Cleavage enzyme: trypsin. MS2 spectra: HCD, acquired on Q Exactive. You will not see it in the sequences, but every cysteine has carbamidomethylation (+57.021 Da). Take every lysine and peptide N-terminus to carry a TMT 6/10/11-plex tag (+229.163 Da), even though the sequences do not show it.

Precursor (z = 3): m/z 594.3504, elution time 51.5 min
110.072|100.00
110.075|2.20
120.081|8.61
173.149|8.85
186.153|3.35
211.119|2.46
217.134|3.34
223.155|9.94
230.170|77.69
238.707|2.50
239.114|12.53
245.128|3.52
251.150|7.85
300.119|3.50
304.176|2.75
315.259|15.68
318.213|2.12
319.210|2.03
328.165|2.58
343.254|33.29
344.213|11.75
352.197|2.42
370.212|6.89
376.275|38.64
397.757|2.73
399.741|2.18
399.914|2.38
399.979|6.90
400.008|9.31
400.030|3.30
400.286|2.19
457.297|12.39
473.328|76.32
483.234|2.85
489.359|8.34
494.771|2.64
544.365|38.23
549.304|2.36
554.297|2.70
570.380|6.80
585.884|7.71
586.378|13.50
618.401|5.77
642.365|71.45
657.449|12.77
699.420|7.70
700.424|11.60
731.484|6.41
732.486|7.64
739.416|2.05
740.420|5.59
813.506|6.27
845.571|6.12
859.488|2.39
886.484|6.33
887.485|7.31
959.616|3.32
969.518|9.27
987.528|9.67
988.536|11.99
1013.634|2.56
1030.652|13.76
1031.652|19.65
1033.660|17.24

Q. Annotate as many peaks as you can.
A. y1 = 376.28; y2 = 473.33; y3 = 544.37; y4 = 657.45; y5^2 = 397.76; b1 = 343.25; b4 = 642.37; b5 = 739.42; b6 = 886.48; b7 = 987.53; b7-H2O = 969.52; a1 = 315.26; int TH-CO = 211.12; int PF-CO = 217.13; int HL-CO = 223.16; int TH = 239.11; int PF = 245.13; int HL = 251.15; int PSD = 300.12; int THL = 352.20; int PFTH = 483.23; immonium H = 110.07; immonium F = 120.08; tag ion = 230.17; b7 M+1 = 988.54

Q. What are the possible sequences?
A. LPSDPFTHLAPK - 99%